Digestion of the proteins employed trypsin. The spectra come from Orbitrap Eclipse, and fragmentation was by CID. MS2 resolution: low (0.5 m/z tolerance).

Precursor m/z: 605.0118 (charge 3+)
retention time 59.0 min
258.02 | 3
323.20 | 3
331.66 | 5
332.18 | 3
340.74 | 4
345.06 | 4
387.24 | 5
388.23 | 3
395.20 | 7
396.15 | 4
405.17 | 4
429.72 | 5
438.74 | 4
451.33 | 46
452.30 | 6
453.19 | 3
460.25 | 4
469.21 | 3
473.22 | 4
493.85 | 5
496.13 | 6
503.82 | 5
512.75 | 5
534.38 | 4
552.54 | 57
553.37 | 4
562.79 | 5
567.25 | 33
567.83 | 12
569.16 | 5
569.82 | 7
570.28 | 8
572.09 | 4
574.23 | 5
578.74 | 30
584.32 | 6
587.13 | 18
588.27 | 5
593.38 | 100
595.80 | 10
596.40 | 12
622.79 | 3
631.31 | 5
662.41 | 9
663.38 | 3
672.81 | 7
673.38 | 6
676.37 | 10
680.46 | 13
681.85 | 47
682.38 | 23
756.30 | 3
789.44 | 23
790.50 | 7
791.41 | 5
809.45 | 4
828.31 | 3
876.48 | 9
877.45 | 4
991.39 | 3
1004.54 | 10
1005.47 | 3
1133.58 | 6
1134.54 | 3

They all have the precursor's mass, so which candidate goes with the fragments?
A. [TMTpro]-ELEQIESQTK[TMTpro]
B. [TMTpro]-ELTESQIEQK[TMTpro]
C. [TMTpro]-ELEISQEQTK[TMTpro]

Answer: C

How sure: 99%
Assigned peaks:
340.74: y3++
438.74: b5++
451.33: y1
452.30: y1 iso1
469.21: y5++
512.75: y6++
534.38: y2-H2O
552.54: y2
553.37: y2 iso1
567.25: b7++
631.31: b8++
662.41: y3-H2O
676.37: b3
680.46: y3
681.85: b9++
789.44: b4
790.50: b4 iso1
809.45: y4
876.48: b5
877.45: b5 iso1
1004.54: b6
1005.47: b6 iso1
1133.58: b7
1134.54: b7 iso1